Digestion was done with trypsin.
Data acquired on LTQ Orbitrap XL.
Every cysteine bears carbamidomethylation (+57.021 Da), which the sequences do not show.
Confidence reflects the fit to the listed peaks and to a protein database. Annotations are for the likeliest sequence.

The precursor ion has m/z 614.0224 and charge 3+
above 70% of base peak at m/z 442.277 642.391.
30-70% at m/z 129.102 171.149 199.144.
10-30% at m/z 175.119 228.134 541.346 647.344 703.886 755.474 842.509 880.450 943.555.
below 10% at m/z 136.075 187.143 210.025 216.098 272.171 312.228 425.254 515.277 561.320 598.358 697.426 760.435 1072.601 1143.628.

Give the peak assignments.
y(1) +R at 175.12 | y(4) +PGI at 442.28 | y(5) +V at 541.35 | y(6) +T at 642.39 | y(7) +L at 755.47 | y(8) +S at 842.51 | y(9) +T at 943.56 | y(10) +E at 1072.60 | y(11) +A at 1143.63 | b(2) +VV at 199.14 | b(3) +L at 312.23 | b(6) +ATN at 598.36 | b(7) +V at 697.43 | y(4)-NH3 at 425.25 | a(2) at 171.15 | TN internal at 216.10

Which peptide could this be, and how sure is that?
VVLATNVAETSLTVPGIR [secure]

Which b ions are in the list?
b2, b3, b6 and b7.

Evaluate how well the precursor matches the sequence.
m/z calculated: 614.0228. Resulting error: -0.6 ppm.

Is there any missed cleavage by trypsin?
Count: 0.